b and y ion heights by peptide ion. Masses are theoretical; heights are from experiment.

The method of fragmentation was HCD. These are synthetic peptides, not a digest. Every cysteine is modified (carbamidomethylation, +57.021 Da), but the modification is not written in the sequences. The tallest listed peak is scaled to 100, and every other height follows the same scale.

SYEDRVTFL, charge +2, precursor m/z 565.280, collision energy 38
132.102 27 y1
251.103 18 b2
279.170 20 y2
380.145 2 b3
635.388 22 y5
651.273 33 b5
750.414 31 y6
851.389 20 b7
879.457 100 y7
998.458 7 b8
1042.520 4 y8

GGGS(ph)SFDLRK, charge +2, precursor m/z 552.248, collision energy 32
115.050 19 b2
147.113 23 y1
172.072 10 b3
303.214 20 y2
339.070 2 b4
339.700 5 y5^2+
383.216 10 y6^2+
416.298 100 y3
523.737 5 y9^2+
531.325 73 y4
678.393 68 y5
688.197 2 b7
765.425 40 y6
932.424 1 y7

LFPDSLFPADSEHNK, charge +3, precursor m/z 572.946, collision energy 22
261.160 21 b2
449.207 4 y8^2+
522.741 1 y9^2+
560.271 7 b5
614.289 1 y5
622.799 3 y11^2+
680.312 2 y12^2+
728.839 100 y13^2+
802.373 2 y14^2+
897.406 10 y8
1044.474 2 y9